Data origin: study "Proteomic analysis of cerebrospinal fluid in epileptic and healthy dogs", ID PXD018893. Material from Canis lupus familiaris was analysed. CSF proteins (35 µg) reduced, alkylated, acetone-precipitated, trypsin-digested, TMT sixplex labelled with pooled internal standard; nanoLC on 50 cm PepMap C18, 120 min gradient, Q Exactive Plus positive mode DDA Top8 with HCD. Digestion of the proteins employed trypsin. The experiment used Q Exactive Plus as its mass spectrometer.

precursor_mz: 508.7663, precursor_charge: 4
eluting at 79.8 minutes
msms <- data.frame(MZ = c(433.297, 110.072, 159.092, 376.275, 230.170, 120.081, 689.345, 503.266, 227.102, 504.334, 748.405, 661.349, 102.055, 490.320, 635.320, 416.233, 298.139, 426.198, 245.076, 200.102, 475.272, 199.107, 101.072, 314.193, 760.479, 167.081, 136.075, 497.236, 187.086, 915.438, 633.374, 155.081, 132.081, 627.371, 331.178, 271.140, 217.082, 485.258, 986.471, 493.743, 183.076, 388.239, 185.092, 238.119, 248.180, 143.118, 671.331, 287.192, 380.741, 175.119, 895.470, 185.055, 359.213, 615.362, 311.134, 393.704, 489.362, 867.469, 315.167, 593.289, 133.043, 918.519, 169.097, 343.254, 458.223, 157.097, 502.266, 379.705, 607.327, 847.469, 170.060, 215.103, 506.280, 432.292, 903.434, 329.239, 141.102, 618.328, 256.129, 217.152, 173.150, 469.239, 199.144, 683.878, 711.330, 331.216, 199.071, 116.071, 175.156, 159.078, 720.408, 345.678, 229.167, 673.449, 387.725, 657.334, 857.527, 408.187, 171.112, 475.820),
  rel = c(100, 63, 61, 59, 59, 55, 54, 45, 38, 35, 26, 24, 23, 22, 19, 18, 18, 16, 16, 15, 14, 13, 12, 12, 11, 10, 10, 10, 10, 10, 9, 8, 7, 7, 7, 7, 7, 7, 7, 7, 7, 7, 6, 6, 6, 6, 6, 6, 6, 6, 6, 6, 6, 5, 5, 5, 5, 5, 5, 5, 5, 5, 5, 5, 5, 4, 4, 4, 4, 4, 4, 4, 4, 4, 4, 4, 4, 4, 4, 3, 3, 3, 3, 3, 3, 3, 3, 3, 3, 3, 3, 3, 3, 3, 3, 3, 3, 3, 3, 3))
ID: (tmt)-GESWPEAQAVDEAGK(tmt)
Confidence in the match: 99%
Modifications: a TMT 6/10/11-plex tag on the N-terminus and a TMT 6/10/11-plex tag on K15 | Molecular formula: C83[13C]8H140N20[15N]2O30 | Matched intensity: 53% | Order taken from the database: P5-E6, Q8-A9
Identified fragments:
m/z 101.07: Q immonium
m/z 102.06: E immonium
m/z 159.09: W immonium
m/z 217.15: y2++
m/z 230.17: cleaved tag
m/z 271.14: int(AQA)
m/z 287.19: b1
m/z 298.14: int(PEA)
m/z 376.28: y1
m/z 388.24: a2
m/z 416.23: b2
m/z 426.20: int(PEAQ)
m/z 433.30: y2
m/z 475.27: a3
m/z 485.26: b3-H2O
m/z 497.24: int(PEAQA)
m/z 503.27: b3
m/z 504.33: y3
m/z 615.36: y4-H2O
m/z 633.37: y4
m/z 661.35: a4
m/z 671.33: b4-H2O
m/z 689.35: b4
m/z 748.41: y5
m/z 847.47: y6
m/z 915.44: b6
m/z 986.47: b7